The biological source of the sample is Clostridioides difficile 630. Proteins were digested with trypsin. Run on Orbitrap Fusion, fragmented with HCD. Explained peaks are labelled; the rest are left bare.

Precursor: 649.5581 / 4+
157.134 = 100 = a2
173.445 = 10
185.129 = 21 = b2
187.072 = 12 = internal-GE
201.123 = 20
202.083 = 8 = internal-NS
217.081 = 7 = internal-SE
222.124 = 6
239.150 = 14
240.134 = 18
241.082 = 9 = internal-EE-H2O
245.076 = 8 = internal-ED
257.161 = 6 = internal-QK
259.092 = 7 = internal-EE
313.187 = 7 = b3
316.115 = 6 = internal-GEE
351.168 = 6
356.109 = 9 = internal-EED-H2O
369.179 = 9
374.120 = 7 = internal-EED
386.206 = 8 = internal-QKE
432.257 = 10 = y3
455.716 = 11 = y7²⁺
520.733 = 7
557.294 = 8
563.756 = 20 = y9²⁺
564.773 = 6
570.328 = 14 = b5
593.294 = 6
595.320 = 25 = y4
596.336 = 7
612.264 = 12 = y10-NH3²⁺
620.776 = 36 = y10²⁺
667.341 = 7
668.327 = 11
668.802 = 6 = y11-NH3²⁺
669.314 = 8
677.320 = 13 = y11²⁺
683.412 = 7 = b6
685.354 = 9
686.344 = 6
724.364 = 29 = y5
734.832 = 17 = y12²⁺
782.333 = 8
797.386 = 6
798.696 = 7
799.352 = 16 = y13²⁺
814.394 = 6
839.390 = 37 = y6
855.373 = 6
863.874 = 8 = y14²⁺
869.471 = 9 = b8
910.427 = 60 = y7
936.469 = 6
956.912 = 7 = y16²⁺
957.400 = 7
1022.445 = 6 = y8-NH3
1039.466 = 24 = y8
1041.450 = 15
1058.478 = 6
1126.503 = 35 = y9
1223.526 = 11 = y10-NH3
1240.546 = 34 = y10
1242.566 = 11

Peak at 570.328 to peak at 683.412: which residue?
Taking the difference yields 113.084, in agreement with leucine or isoleucine (L/I), residue mass 113.084.

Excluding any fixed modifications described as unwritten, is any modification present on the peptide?
No modification to report.

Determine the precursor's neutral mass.
The neutral mass is 2594.203 Da, from (m/z − 1.00728) × 4.

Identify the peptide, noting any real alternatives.
AIQKELGEEEDINSEADEYREK
Conf.: 99%

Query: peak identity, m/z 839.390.
m/z 839.390 is due to y6, that is, the last 6 residues (DEYREK), charge 1+.